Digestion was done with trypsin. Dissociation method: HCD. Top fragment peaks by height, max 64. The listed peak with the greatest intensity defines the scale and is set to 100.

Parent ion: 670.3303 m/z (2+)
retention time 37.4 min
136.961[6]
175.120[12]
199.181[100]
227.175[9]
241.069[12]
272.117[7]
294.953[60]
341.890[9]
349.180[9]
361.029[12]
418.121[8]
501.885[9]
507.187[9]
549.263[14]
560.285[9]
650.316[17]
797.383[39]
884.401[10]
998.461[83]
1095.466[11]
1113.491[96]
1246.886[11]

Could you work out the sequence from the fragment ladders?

Precursor m/z 670.3303, charge 2+, neutral mass 1338.646 Da.

With water plus a proton (19.018) as the starting point, the y ladder from the C-terminus reads:
y1 175.120: +156.102 = R
y3 349.180: +174.060 = a gap consistent with S + S
y5 549.263: +200.083 = a gap that may be A + E (this step gives no order)
y6 650.316: +101.053 = T
y7 797.383: +147.067 = F
y8 884.401: +87.018 = S
y(n) 998.461: +114.060 = a gap consistent with N, or G + G
y(n) 1113.491: +115.030 = D
MH+ - last y ion: 226.16 = a gap consistent with L/I + L/I

Combined: [226.16 Da]D[114.060 Da]SFT[200.083 Da][174.060 Da]R. These steps give only the mass of each gap.

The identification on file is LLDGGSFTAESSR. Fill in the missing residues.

LL accounts for the 226.16 gap (calc. 226.168).
GG accounts for the 114.060 gap (calc. 114.043).
AE accounts for the 200.083 gap (calc. 200.080).
SS accounts for the 174.060 gap (calc. 174.064).
Total: 1338.642 Da calculated, 1338.646 Da from the precursor.

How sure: confident, 99%
Interpreted peaks: y1 (175.120); a2 (199.181); b2 (227.175); y3 (349.180); y5 (549.263); y6 (650.316); y7 (797.383); y8 (884.401); y10 (998.461); y11-H2O (1095.466); y11 (1113.491)